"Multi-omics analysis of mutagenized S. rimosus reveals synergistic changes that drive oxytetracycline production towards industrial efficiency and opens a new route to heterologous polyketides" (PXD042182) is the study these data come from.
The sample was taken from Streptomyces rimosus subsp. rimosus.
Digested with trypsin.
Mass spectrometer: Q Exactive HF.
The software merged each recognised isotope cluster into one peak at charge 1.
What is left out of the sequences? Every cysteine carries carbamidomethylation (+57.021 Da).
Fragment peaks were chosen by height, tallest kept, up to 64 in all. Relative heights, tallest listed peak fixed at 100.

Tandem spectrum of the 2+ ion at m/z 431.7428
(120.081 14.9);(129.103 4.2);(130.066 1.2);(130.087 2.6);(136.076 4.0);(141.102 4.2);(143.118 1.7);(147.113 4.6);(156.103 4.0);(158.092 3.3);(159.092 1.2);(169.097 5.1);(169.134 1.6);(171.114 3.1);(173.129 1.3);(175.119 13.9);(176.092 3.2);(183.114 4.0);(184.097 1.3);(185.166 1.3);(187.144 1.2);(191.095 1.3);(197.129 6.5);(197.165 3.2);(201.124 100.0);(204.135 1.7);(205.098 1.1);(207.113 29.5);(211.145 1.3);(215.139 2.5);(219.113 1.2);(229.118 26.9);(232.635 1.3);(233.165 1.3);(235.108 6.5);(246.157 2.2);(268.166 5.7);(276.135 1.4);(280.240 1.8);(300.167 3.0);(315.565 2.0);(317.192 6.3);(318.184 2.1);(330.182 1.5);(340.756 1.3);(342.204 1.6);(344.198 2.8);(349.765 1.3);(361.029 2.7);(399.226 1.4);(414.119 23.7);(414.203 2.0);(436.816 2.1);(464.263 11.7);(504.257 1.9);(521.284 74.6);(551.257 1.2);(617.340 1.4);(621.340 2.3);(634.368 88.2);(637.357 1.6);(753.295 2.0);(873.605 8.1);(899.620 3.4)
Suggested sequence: DILGFAAR [99%]
PTMs: none
Elemental formula: C39H63N11O11
Monoisotopic mass: 861.4709 Da
Intensity explained: 69%
From protein: 2-dehydro-3-deoxygluconokinase (kdgK4, A0ABY3ZB61)
Location: 285-292
Species: Streptomyces rimosus
Matched peaks: 175.119: y(1); 246.157: y(2); 317.192: y(3); 464.263: y(4); 232.635: y(4)(2+); 521.284: y(5); 634.368: y(6); 229.118: b(2); 342.204: b(3); 399.226: b(4); 158.092: y(1)-NH3; 300.167: y(3)-NH3; 504.257: y(5)-NH3; 201.124: a(2); 143.118: LG-CO internal; 171.114: LG internal; 205.098: GF internal; 219.113: FA internal; 276.135: GFA internal; 318.184: LGF internal; 120.081: Imm-F